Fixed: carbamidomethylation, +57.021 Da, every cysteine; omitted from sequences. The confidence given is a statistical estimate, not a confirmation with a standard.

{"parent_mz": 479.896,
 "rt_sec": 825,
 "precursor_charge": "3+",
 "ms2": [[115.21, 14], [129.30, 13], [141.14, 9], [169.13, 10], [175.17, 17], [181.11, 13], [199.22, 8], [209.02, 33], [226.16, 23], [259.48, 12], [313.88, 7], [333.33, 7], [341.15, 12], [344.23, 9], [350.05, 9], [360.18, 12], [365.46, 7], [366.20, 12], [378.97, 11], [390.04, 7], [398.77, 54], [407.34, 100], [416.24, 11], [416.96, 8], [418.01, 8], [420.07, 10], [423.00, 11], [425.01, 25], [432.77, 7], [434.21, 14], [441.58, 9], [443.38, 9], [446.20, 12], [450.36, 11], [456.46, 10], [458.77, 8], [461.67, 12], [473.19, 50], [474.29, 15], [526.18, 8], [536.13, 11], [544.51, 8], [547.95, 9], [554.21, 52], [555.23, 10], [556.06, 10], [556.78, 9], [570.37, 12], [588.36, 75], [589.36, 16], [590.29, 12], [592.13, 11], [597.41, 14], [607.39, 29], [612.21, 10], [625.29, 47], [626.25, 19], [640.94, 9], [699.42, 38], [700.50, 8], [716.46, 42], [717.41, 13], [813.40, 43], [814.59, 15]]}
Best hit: HASEEAPQDGQLR (99%)
PTMs: none; Bond coverage: 8 of 12; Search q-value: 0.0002
Peak assignments: 175.17 -> y(1) | 181.11 -> a(2) | 209.02 -> b(2) | 407.34 -> y(7)^2+ | 416.24 -> y(3) | 416.96 -> b(8)-H2O^2+ | 473.19 -> y(4) | 474.29 -> y(4) M+1 | 536.13 -> b(5)-H2O | 554.21 -> b(5) | 555.23 -> b(5) M+1 | 588.36 -> y(5) | 589.36 -> y(5) M+1 | 625.29 -> b(6) | 626.25 -> b(6) M+1 | 716.46 -> y(6) | 717.41 -> y(6) M+1 | 813.40 -> y(7) | 814.59 -> y(7) M+1

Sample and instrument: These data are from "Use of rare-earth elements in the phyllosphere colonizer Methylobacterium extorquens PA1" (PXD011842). Taxonomy: Methylorubrum extorquens PA1. The sample: strain: PA1; material: bacterial cells; setting: in planta (Arabidopsis thaliana phyllosphere). Protein digestion was performed with trypsin. These are HCD spectra acquired on Orbitrap Fusion. Expect fragment mass errors of up to 0.5 m/z.